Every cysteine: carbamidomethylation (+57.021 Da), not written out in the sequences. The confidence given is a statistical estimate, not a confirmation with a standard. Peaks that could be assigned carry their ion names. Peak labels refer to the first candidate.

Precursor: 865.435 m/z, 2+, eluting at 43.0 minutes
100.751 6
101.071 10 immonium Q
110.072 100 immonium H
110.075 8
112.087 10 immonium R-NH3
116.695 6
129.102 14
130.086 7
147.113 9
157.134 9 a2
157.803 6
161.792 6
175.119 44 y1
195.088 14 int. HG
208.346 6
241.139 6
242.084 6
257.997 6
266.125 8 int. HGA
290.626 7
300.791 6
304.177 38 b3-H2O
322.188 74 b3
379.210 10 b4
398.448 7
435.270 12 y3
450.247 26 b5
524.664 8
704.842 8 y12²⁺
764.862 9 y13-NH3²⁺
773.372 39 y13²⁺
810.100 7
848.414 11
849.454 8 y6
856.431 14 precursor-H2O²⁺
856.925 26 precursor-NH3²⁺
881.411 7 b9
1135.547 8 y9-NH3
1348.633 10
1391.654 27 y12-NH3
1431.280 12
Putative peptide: ALHGAQTSDEERFLR
Confidence: 99%
Chemical formula: C73H116N24O25
Calculated monoisotopic mass: 1728.8543 Da
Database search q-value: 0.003
Source protein: SRA stem-loop-interacting RNA-binding protein, mitochondrial (Slirp, Q9D8T7)
Location: 98-112
Organism: Mus musculus
Observed mass: 1728.855 Da
Residues the ladder does not order: A1-L2, Q6-D9, E10-R12, F13-L14

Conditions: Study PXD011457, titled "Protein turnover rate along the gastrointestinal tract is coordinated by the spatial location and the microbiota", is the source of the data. The sample under study is from Mus musculus. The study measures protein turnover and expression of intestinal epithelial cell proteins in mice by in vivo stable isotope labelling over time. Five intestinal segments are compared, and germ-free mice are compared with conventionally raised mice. Sample conditions: fraction: SAX fraction pH 11. The protease used was trypsin. Precursor fragmentation: HCD.